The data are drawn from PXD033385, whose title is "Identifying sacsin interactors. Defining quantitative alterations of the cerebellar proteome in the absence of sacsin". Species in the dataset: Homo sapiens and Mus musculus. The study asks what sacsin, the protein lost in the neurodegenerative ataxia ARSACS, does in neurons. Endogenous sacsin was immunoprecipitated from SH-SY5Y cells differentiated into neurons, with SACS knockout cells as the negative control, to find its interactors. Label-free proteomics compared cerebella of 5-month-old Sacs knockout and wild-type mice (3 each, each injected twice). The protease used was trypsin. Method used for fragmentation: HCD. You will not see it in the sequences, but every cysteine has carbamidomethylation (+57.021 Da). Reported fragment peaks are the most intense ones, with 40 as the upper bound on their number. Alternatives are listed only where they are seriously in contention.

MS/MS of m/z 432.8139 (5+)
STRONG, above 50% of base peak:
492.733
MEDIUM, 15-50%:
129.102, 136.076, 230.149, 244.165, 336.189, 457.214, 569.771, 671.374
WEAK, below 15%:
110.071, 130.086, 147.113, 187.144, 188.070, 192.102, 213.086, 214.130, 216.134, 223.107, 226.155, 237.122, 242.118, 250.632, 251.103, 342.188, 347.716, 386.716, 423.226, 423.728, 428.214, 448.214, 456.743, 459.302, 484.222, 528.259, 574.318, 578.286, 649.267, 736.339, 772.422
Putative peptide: GRQDAGRQDPGSYTPDSKPK
Probability correct: 99%
Modifications: none
Molecular formula: C89H142N30O33
Calculated mass: 2159.0356 Da
Intensity explained: 79%
Bonds covered: 11 of 19
Source protein: Membrane protein MLC1 (Mlc1, Q8VHK5)
Position in protein: 22-41
Protein's organism: Mus musculus
Observed mass: 2159.033 Da
Marked peaks: 129.10 y(1)-H2O, 130.09 y(1)-NH3, 136.08 imm. Y, 147.11 y(1), 213.09 int. DP, 214.13 b(2), 216.13 int. SK, 223.11 int. SY-CO, 226.16 y(2)-H2O, 230.15 y(4)++, 244.17 y(2), 251.10 int. SY, 336.19 y(6)++, 342.19 b(3), 386.72 y(7)++, 428.21 int. PDSK, 457.21 b(4), 484.22 b(9)-NH3++, 492.73 b(9)++, 569.77 b(11)++, 574.32 y(5), 671.37 y(6), 736.34 b(14)-H2O++, 772.42 y(7)